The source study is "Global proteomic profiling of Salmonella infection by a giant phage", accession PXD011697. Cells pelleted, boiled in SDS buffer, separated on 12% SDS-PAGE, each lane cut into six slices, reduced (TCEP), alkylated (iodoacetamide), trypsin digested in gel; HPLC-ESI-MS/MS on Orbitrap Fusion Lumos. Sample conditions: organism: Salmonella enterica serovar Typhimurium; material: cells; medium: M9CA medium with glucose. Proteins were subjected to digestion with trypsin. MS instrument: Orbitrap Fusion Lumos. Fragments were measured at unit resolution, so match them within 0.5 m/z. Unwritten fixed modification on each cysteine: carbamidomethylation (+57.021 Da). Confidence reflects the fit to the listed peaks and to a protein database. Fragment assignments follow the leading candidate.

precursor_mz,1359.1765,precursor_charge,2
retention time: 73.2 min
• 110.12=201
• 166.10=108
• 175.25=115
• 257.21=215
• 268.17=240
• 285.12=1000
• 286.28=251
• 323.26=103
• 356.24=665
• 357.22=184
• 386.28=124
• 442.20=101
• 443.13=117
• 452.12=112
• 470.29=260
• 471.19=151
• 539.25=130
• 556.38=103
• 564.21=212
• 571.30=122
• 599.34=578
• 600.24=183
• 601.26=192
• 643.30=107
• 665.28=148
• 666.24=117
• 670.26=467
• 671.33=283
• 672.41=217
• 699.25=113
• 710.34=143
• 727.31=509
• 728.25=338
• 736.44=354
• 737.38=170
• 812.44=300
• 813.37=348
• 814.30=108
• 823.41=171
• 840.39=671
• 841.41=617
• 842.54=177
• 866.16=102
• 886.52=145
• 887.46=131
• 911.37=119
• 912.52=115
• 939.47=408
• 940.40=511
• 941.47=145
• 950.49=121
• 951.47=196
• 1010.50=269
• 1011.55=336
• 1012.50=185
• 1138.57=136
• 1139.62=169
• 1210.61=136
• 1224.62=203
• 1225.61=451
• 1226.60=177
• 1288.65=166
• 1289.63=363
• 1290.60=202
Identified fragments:
y1	175.25
y5	564.21
y6	665.28
y7	736.44
y9	950.49
y13	1288.65
b2	285.12
b3	356.24
b4	470.29
b5	599.34
b6	670.26
b7	727.31
b8	840.39
b9	939.47
b10	1010.50
b11	1138.57
b4-H2O	452.12
b7-NH3	710.34
b8-NH3	823.41
a2	257.21
a4	442.20
a5	571.30
a7	699.25
a8	812.44
H immonium	110.12
b3 isotope	357.22
b5 isotope	600.24
y7 isotope	737.38
Proposed peptide: FHANEAGIVAQAGYPAAVTIATNM(ox)AGR
Match probability: 0.99
Modifications: oxidation on M24 | Formula: C118H185N35O37S | Calculated mass: 2716.3391 Da | Mass error: -0.3 ppm | Cleavages seen: 16 of 26 | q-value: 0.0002 | Measured neutral mass: 2716.338 Da